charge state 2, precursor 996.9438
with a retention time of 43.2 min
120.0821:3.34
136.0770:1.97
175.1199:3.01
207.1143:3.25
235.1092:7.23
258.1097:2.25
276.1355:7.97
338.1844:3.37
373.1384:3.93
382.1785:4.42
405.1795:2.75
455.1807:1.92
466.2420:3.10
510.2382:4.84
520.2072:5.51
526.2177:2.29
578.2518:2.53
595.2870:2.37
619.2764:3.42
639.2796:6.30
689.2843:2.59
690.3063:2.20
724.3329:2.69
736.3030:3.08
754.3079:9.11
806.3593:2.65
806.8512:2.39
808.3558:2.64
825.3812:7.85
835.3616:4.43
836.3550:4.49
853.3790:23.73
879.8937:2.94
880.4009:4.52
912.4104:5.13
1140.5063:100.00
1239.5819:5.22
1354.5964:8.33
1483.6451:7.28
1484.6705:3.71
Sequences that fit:
#1 AYFQEDVPMSTEEQYR (prob. 99%)
Mods: none; Monoisotopic mass: 1991.8571 Da; Taxon: Homo sapiens; Order not fixed by the main ion series: A1-Y2, P8-M9
Peaks accounted for: 175.1199 [y1]; 338.1844 [y2]; 466.2420 [y3]; 595.2870 [y4]; 724.3329 [y5]; 825.3812 [y6]; 912.4104 [y7]; 1140.5063 [y9]; 1239.5819 [y10]; 1354.5964 [y11]; 1483.6451 [y12]; 806.3593 [y13^2+]; 879.8937 [y14^2+]; 235.1092 [b2]; 382.1785 [b3]; 510.2382 [b4]; 639.2796 [b5]; 754.3079 [b6]; 853.3790 [b7]; 808.3558 [y6-NH3]; 736.3030 [b6-H2O]; 835.3616 [b7-H2O]; 836.3550 [b7-NH3]; 207.1143 [a2]; 258.1097 [QE internal]; 276.1355 [FQ internal]; 373.1384 [QED internal]; 405.1795 [FQE internal]; 520.2072 [FQED internal]; 120.0821 [imm(F)]; 136.0770 [imm(Y)]; 880.4009 [y14^2+ M+1]

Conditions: The sample was sourced from Homo sapiens. The fragments were produced by HCD.